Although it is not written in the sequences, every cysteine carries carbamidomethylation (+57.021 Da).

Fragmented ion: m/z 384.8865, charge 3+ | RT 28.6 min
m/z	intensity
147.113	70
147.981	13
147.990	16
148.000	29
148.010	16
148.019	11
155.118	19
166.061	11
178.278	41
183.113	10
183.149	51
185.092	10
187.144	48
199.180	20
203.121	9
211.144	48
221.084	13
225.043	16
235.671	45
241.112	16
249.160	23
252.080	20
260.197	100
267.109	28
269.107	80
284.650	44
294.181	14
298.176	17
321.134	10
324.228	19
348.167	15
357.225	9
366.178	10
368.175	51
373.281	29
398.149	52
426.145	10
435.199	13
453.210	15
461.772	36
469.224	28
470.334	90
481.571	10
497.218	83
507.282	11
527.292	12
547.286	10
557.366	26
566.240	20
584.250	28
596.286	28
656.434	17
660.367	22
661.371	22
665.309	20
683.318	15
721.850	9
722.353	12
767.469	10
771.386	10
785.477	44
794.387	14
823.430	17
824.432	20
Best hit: VMHEVSPILK
Probability correct: 99%
Formula: C52H89N13O14S; Precursor mass error: +0.4 ppm; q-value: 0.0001; Protein's organism: Homo sapiens; Precursor neutral mass: 1151.638 Da; Residues the ladder does not order: none
Explained peaks: 147.113: y1, 260.197: y2, 373.281: y3, 187.144: y3 2+, 470.334: y4, 235.671: y4 2+, 557.366: y5, 656.434: y6, 785.477: y7, 461.772: y8 2+, 527.292: y9 2+, 368.175: b3, 497.218: b4, 596.286: b5, 683.318: b6, 767.469: y7-H2O, 665.309: b6-H2O, 203.121: a2, 469.224: a4, 183.149: int(PI-CO), 185.092: int(SP), 211.144: int(PI), 241.112: int(MH-CO), 267.109: int(HE), 269.107: int(MH), 298.176: int(SPI), 324.228: int(PIL), 348.167: int(HEV-H2O), 366.178: int(HEV), 398.149: int(MHE), 453.210: int(HEVS)

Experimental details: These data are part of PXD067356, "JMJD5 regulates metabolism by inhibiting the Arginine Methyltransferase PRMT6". Species listed for the study: Homo sapiens and Mus musculus. Experimental condition: genotype: JMJD5 wild type. Digestion enzyme: trypsin. Instrument = Orbitrap Fusion Lumos; fragmentation = HCD.